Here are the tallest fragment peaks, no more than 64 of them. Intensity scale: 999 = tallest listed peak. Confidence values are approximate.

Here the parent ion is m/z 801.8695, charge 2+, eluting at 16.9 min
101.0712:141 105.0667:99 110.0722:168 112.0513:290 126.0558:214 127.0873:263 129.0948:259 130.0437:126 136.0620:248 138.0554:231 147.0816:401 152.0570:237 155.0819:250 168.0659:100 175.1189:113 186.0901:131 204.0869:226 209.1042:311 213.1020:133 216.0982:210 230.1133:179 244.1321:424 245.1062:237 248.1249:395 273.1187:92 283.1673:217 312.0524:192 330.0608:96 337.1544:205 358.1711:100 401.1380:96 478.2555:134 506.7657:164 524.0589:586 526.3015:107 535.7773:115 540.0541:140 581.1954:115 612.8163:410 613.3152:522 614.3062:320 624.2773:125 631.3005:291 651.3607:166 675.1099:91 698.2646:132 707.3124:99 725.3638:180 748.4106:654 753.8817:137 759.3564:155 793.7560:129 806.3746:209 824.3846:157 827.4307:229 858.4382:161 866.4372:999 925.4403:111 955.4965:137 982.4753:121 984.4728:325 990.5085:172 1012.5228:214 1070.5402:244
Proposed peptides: {"AHQTGETVTGSGTQTQ": "highly likely, 90%"}
Error: -2.3 ppm
Share of listed intensity explained: 14%
Backbone bonds with an ion: 5 of 15
From protein: Cornulin (CRNN, Q9UBG3)
Residues: 220-235
Observed mass: 1601.724 Da
Termini: one end was not made by the enzyme
Fragment annotation: 248.12 = y(2), 209.10 = b(2), 806.37 = b(8)-H2O, 230.11 = y(2)-H2O, 110.07 = immonium H, 824.38 = b(8), 101.07 = immonium Q, 624.28 = b(6), 925.44 = b(9), 358.17 = y(3)-H2O, 707.31 = b(7)-H2O

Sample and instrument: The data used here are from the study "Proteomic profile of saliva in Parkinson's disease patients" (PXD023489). organism=Homo sapiens. The sample: material: saliva. Digest: trypsin. The data come from Q Exactive.